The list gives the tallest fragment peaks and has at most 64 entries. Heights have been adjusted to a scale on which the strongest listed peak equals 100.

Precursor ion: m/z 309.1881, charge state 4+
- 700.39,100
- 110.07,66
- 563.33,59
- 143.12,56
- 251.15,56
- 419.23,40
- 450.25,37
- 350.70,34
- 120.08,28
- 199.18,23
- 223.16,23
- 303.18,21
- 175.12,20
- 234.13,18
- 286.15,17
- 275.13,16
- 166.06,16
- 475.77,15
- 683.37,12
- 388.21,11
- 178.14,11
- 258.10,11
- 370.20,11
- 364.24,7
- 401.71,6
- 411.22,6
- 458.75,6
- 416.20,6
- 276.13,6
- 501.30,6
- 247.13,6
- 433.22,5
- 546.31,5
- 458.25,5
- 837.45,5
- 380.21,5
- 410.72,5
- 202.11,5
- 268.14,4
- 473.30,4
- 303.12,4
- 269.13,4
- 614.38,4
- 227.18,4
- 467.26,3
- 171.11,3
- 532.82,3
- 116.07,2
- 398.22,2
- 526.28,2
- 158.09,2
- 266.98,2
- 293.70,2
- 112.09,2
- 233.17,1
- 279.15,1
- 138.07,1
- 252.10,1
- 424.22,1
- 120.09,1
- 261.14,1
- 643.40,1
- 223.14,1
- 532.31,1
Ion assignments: 700.39 is y5; 110.07 is imm(H); 563.33 is y4; 143.12 is a2; 251.15 is int(LH); 419.23 is y6^2; 450.25 is y3; 350.70 is y5^2; 120.08 is imm(F); 199.18 is int(LI-CO); 223.16 is int(LH-CO); 303.18 is y2; 175.12 is y1; 286.15 is y2-NH3; 275.13 is int(HH); 475.77 is y7^2; 683.37 is y5-NH3; 388.21 is int(LHH); 364.24 is int(ILH); 276.13 is int(FQ); 501.30 is int(ILHH); 247.13 is int(HH-CO); 433.22 is y3-NH3; 546.31 is y4-NH3; 837.45 is y6; 410.72 is y6-NH3^2; 227.18 is int(LI); 467.26 is y7-NH3^2; 171.11 is b2; 398.22 is int(HLF); 526.28 is int(HLFQ); 158.09 is y1-NH3; 112.09 is imm(R-NH3); 532.31 is y8^2
Putative peptide: GLILHHLFQR (99%)
Mods: none
Monoisotopic mass: 1232.7142 Da
Intensity explained: 83%
Bond coverage: 8 of 9

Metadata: Origin (species): Homo sapiens. Precursor fragmentation: HCD.